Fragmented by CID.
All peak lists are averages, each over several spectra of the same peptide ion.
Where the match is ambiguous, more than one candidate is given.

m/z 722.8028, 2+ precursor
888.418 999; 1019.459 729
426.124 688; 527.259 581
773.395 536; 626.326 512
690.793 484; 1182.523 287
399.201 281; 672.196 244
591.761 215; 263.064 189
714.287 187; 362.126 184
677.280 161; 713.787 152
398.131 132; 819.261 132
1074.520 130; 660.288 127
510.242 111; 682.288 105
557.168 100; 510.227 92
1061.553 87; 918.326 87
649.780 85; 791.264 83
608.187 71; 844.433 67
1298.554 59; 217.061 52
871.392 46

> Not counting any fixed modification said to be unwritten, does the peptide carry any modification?
Yes, the peptide bears oxidation on M1.

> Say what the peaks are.
399.201 → y3 +SHR
527.259 → y4 +Q
626.326 → y5 +V
773.395 → y6 +F
888.418 → y7 +D
1019.459 → y8 +M
510.242 → y8^2+
1182.523 → y9 +Y
591.761 → y9^2+
263.064 → b2 +M(ox)D
426.124 → b3 +Y
557.168 → b4 +M
672.196 → b5 +D
819.261 → b6 +F
918.326 → b7 +V
871.392 → y7-17
362.126 → b3-64
608.187 → b5-64
398.131 → a3
791.264 → a6
690.793 → parent-64^2+
713.787 → parent-18^2+
714.287 → parent-17^2+

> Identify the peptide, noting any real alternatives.
M(ox)DYMDFVQSHR
Probability: 0.99
Close rivals: nothing close

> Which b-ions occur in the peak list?
b2, b3, b4, b5, b6 and b7.

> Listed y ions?
y3, y4, y5, y6, y7, y8 and y9.

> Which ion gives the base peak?
Identity of m/z 888.418: y7 - the last 7 residues (DFVQSHR), charge 1+.